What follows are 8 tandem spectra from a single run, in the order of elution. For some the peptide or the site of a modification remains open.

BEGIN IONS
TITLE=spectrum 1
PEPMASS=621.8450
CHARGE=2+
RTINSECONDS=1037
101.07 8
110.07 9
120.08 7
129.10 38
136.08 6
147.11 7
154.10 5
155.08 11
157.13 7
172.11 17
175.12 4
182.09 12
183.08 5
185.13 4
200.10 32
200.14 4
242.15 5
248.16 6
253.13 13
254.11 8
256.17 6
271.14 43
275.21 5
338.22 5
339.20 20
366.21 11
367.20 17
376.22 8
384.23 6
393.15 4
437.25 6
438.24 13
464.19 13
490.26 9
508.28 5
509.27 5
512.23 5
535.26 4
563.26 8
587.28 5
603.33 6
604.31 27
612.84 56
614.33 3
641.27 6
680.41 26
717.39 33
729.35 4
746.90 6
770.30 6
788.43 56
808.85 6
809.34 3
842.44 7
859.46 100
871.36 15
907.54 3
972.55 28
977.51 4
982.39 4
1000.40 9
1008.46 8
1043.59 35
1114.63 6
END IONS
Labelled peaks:
101.07: a1
129.10: y1-H2O
147.11: y1
157.13: internal-AI-CO
172.11: a2
182.09: b2-H2O
183.08: b2-NH3
185.13: internal-AI
200.10: b2
248.16: y2
253.13: b3-H2O
254.11: b3-NH3
256.17: internal-AAI
271.14: b3
366.21: b4-H2O
367.20: b4-NH3
376.22: y4
384.23: b4
437.25: b5-H2O
438.24: b5-NH3
490.26: y5
509.27: b6-NH3
587.28: y6-NH3
604.31: y6
612.84: p-H2O²⁺
717.39: y7
788.43: y8
842.44: y9-NH3
859.46: y9
972.55: y10
977.51: b11-H2O
1043.59: y11
Rank 1: QAAIAALNNGATK - 0.99
Elemental formula: C52H91N17O18 | Protein match: Aminotransferase (Amuc_1589, B2ULM2)

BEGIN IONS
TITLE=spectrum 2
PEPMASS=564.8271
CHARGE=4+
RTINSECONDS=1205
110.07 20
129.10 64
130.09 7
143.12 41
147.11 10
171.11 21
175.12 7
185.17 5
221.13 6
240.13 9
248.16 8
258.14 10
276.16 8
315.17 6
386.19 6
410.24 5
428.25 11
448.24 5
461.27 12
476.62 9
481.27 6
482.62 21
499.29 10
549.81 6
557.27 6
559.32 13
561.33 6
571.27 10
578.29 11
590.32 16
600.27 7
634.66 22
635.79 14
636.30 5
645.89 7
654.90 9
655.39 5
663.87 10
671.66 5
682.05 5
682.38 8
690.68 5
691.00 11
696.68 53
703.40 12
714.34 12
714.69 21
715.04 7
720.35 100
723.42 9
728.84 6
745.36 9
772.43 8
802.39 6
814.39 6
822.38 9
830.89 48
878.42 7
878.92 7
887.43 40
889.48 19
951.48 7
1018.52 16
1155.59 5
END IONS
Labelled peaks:
110.07: imm. H
129.10: y1-H2O
130.09: y1-NH3
147.11: y1
185.17: a2
248.16: y2
448.24: y4
549.81: b9²⁺
561.33: y5
663.87: b11²⁺
682.05: y17³⁺
682.38: y17³⁺ isotope
Rank 1: VILREHNVHVELKQIAETK - 0.90
Elemental formula: C100H170N30O29 | Protein match: Vitamin B12-dependent ribonucleotide reductase (Amuc_1970, B2UNR7)
Further peaks fit a co-eluting peptide: VAGEKLGNGNYHEWIEGKEK, charge 4, m/z 565.29; its peaks: b2 171.11, y2 276.16, y4 461.27, y5 590.32, y6 703.40, y7 889.48, y8 1018.52

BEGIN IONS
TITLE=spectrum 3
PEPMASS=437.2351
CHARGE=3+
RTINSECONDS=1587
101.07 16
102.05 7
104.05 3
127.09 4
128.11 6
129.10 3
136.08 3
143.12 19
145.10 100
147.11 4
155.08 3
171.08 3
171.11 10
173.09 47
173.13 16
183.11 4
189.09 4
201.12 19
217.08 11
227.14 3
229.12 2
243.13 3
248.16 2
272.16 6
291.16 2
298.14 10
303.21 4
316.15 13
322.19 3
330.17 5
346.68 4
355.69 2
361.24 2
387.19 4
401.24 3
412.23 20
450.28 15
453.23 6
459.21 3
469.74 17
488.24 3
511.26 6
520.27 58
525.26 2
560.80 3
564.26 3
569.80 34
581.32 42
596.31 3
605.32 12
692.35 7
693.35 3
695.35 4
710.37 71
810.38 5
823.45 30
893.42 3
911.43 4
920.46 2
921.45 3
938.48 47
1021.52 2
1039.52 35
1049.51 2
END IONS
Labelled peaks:
102.05: imm. E
136.08: imm. Y
173.13: a2
183.11: b2-H2O
201.12: b2
330.17: b3
511.26: b9²⁺
1021.52: b9
Rank 1: VTEYGKKNTGGR - 0.75

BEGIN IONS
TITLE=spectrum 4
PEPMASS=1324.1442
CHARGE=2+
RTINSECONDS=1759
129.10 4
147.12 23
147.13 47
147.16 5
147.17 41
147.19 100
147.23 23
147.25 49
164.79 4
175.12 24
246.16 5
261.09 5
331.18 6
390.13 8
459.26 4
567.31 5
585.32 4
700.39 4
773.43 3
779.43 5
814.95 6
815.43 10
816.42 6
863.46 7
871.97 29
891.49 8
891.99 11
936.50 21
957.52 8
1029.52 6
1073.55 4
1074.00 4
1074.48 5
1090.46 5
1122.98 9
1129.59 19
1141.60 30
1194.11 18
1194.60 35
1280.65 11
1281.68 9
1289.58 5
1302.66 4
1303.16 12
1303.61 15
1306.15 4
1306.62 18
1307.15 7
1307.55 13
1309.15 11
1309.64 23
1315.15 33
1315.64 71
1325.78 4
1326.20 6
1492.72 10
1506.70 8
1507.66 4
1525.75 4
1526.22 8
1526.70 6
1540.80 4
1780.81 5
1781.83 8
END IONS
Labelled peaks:
175.12: y1
246.16: y2
261.09: b2
390.13: b3
459.26: y5
773.43: y9
779.43: y16²⁺
814.95: y17²⁺
863.46: y18-NH3²⁺
871.97: y18²⁺
936.50: y19²⁺
957.52: y11
1029.52: y21²⁺
1090.46: b10
1129.59: y23²⁺
1141.60: y13
1194.11: y24²⁺
1280.65: y14-NH3
1315.15: p-H2O²⁺
1315.64: p-NH3²⁺
1506.70: b13
1540.80: y16-NH3
Rank 1: MEELSGEENAFIRPSPSGGSLGGVAR - 0.99
Elemental formula: C111H179N33O40S | Protein match: LAO/AO transport system ATPase (Amuc_2020, B2UP59)

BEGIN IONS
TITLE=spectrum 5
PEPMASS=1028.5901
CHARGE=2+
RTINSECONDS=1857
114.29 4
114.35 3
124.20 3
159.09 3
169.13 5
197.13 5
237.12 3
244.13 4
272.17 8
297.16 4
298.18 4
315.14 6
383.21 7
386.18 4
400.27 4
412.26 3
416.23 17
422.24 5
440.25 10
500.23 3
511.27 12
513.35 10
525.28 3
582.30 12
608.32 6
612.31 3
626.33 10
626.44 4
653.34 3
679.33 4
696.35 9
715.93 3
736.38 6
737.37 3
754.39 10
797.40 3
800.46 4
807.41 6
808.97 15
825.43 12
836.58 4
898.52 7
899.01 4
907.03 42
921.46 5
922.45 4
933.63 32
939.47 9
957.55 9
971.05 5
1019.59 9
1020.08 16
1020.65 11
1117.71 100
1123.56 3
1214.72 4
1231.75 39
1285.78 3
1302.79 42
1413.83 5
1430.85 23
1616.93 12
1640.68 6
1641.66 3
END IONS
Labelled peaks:
159.09: imm. W
169.13: internal-PV-CO
197.13: internal-PV
244.13: b3
272.17: y2
298.18: internal-TPV
315.14: internal-WQ
383.21: internal-PVW
386.18: internal-WQA
412.26: a5
422.24: b5-H2O
440.25: b5
500.23: internal-WQAN
511.27: internal-PVWQ
513.35: y4
582.30: internal-PVWQA
608.32: b6-H2O
626.33: b6
626.44: y5
696.35: internal-PVWQAN
715.93: y13²⁺
736.38: b7-H2O
737.37: b7-NH3
754.39: b7
800.46: y14-NH3²⁺
807.41: b8-H2O
808.97: y14²⁺
825.43: b8
836.58: y7
898.52: y16-NH3²⁺
907.03: y16²⁺
921.46: b9-H2O
922.45: b9-NH3
933.63: y8
939.47: b9
957.55: y17²⁺
971.05: b18²⁺
1019.59: p-H2O²⁺
1020.08: p-NH3²⁺
1020.65: y9
1117.71: y10
1123.56: b11
1231.75: y11
1302.79: y12
1413.83: y13-NH3
1430.85: y13
1616.93: y14
Rank 1: AATPVWQANPSPPIILKRP - 0.99
Elemental formula: C96H154N26O24 | Protein match: Alpha/beta hydrolase (Amuc_0194, B2UM89)

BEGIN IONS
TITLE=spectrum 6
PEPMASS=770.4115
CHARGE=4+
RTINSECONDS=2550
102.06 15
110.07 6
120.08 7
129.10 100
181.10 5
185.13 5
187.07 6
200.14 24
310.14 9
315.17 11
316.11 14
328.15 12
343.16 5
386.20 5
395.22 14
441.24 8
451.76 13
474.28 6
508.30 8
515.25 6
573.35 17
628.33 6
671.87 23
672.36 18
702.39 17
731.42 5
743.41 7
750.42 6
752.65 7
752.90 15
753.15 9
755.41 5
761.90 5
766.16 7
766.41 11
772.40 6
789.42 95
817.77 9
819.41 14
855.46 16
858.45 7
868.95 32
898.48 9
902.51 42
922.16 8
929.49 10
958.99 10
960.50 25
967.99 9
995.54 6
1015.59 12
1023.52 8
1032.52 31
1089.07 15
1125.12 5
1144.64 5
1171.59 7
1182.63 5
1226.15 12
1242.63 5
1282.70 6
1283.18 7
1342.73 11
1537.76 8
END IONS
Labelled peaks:
102.06: imm. E
120.08: imm. F
129.10: y1-H2O
187.07: internal-DA
200.14: b2
310.14: internal-PTE-H2O
315.17: b3
316.11: internal-DAE
328.15: internal-PTE
386.20: b4
395.22: y7²⁺
441.24: internal-PTEL
451.76: y8²⁺
474.28: y4
508.30: y9²⁺
515.25: b5
573.35: y5
628.33: b6
671.87: y12²⁺
702.39: y6
750.42: y19³⁺
752.65: y26⁴⁺
752.90: y26⁴⁺ isotope
753.15: y26⁴⁺ 2nd isotope
766.16: p-NH3⁴⁺
772.40: y7-NH3
789.42: y7
817.77: y21³⁺
819.41: b14²⁺
855.46: y22³⁺
868.95: b15²⁺
898.48: y23³⁺
902.51: y8
922.16: y24³⁺
958.99: b17-H2O²⁺
960.50: y25³⁺
967.99: b17²⁺
1015.59: y9
1023.52: b18-H2O²⁺
1032.52: b18²⁺
1089.07: b19²⁺
1125.12: y19²⁺
1144.64: y10
1182.63: y20²⁺
1226.15: y21²⁺
1282.70: y22²⁺
1342.73: y12
Rank 1: AKDAELSDFIYRVEVPTELISEVRNGK - 0.99
Elemental formula: C136H220N36O45 | Protein match: Transcription termination/antitermination protein NusG (nusG, B2UQY7)

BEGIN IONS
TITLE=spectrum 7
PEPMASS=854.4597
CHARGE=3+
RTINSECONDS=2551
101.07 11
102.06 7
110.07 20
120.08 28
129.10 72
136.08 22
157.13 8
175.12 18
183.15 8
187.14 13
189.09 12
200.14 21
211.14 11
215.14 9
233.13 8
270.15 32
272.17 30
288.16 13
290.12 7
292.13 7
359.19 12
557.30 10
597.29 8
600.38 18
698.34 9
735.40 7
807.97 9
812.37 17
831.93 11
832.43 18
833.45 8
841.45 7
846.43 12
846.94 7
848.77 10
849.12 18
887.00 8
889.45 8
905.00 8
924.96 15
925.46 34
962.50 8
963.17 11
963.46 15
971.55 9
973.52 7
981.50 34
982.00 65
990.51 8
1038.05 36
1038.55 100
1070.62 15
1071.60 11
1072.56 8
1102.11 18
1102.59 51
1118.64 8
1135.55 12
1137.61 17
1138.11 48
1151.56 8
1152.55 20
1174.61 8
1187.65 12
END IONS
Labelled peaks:
120.08: imm. F
136.08: imm. Y
175.12: y1
189.09: b2
200.14: internal-AK
270.15: b3-H2O
288.16: b3
359.19: b4
597.29: y5
600.38: b6
698.34: y6
812.37: y7
831.93: y14²⁺
832.43: y14²⁺ isotope
848.77: p-NH3³⁺
889.45: y15²⁺
924.96: y16²⁺
925.46: y8
981.50: y17²⁺
982.00: y17²⁺ isotope
1038.05: y18²⁺
1102.11: y19²⁺
1137.61: y20²⁺
Rank 1: STVAKLIADRLGYTFINTGAMYR - 0.99
Elemental formula: C115H185N31O33S | Protein match: Cytidylate kinase (cmk, B2UPF4)

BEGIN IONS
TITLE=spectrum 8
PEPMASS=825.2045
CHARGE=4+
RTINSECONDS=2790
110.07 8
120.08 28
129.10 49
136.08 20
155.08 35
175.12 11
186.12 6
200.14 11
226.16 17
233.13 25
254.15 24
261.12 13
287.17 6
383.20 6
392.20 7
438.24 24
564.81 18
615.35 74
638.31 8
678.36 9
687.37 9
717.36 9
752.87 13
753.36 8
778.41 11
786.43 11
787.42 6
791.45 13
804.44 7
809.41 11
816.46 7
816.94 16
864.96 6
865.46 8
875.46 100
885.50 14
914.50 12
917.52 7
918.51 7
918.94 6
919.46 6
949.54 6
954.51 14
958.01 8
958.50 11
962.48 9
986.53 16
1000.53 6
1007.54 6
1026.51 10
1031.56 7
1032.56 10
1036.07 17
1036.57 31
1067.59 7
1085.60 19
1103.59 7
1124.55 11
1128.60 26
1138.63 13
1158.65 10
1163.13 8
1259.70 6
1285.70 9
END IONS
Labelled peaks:
110.07: imm. H
120.08: imm. F
129.10: y1-H2O
136.08: imm. Y
155.08: internal-PG
186.12: internal-GK
226.16: internal-KP
233.13: internal-PY-CO
254.15: internal-VPG
261.12: internal-PY
287.17: b3
392.20: internal-PFF
438.24: y9²⁺
564.81: y12²⁺
615.35: y7
678.36: b6
778.41: y8
791.45: b7
875.46: y9
954.51: b8
986.53: b18²⁺
1031.56: y11
1036.07: b19²⁺
1036.57: b19²⁺ isotope
1067.59: b9
1085.60: b20²⁺
1128.60: y12
1138.63: b10
1285.70: b11
Rank 1: TGKPFFLYLAFPAPHGNLVVPGVPYPSGGGLK - 0.90
Elemental formula: C161H237N37O38 | Protein match: Sulfatase (Amuc_0451, B2UNH7)

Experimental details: The sample derives from Akkermansia muciniphila ATCC BAA-835. Sample details: strain: MucT (ATCC BAA-835); material: cells; medium: basal medium; treatment: vehicle control; time: 12 h. The proteins had been digested by trypsin. Fragmentation was carried out by HCD, with Orbitrap Exploris 480 as the instrument.